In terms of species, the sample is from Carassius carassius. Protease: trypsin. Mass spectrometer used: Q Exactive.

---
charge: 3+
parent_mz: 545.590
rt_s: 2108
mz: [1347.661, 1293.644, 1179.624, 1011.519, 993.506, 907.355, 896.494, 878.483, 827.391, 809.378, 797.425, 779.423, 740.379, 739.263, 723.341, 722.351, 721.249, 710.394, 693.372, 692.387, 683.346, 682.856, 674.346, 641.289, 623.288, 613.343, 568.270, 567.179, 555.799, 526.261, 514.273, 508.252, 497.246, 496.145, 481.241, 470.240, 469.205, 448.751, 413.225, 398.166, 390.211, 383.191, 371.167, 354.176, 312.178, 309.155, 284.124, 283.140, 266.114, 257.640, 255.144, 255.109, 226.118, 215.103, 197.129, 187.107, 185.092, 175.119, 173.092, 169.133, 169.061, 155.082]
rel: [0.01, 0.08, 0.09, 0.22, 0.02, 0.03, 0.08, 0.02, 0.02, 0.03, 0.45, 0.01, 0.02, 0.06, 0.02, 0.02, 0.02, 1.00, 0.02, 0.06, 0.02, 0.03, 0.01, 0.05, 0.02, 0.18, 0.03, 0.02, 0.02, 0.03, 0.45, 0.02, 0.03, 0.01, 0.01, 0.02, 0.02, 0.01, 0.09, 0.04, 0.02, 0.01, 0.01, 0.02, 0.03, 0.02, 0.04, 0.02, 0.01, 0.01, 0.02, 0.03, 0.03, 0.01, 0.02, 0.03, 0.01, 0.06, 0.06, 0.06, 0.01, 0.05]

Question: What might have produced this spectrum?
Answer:
  ATANS[+79.9663]VDVSPVTTHR: strong

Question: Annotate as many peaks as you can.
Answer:
y6: 710.394
y7: 797.425
y4: 514.273
y9: 1011.519
y5: 613.343
y3: 413.225
y8: 896.494
y12-H3PO4: 1293.644
int. PV-CO: 169.133
b7: 739.263
b2: 173.092
y6-H2O: 692.387
y1: 175.119
b7-H3PO4: 641.289
b2-H2O: 155.082
b6-H3PO4: 526.261
b3-H2O: 226.118
y4-NH3: 497.246
y2: 312.178
b9-H2O: 907.355
int. VS: 187.107
y6-NH3: 693.372
b7-H2O: 721.249
int. PV: 197.129
b9-H3PO4: 827.391
y9-H2O: 993.506
y10 2+: 555.799
y8-H2O: 878.483
y7-H2O 2+: 390.211
int. VD: 215.103
y7-H2O: 779.423
y8 2+: 448.751
int. SP: 185.092
int. NS[+79.9663]VD: 496.145
y4 2+: 257.640

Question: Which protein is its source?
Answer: Drebrin (dbn1, A0A6P6IUM6, Carassius auratus), residues 302 to 316.

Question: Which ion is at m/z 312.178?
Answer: Identity of m/z 312.178: y2 - the last 2 residues (HR), charge 1+.